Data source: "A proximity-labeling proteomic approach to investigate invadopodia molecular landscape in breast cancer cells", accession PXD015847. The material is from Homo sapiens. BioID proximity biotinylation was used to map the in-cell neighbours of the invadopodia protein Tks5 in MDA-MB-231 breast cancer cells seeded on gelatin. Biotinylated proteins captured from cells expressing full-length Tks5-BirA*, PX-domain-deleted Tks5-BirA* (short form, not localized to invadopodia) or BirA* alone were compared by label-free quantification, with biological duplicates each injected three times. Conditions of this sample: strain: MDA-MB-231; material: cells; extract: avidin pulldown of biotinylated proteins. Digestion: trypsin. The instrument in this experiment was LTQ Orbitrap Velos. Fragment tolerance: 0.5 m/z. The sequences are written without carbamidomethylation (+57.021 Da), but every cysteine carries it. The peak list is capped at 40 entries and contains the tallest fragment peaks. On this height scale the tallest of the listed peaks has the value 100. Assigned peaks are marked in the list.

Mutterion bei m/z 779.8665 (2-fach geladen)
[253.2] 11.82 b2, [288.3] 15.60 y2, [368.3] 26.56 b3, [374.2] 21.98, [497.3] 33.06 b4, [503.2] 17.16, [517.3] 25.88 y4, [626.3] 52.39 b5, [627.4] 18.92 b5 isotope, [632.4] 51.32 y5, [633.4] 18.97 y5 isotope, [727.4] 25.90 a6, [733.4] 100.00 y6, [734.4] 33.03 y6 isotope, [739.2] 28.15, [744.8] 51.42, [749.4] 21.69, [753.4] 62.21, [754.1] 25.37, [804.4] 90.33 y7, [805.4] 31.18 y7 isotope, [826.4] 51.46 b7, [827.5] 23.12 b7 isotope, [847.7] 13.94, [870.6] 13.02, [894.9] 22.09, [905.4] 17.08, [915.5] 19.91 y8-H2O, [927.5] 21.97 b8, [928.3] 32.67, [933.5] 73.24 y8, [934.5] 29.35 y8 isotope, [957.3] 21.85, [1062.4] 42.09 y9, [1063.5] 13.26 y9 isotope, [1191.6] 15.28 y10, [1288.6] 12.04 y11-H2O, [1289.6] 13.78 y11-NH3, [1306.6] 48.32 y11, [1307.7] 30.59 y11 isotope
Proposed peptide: (+26.02)-LLDEEEATDNDLR
Confidence: 0.85
Next best: n/a
Modifications: an acetaldehyde adduct on the N-terminus | Precursor mass error: +1.7 ppm | Share of listed intensity explained: 73% | Protein's organism: Homo sapiens | Precursor neutral mass: 1557.718 Da | Order not fixed by the main ion series: L1-L2, N10-D11, L12-R13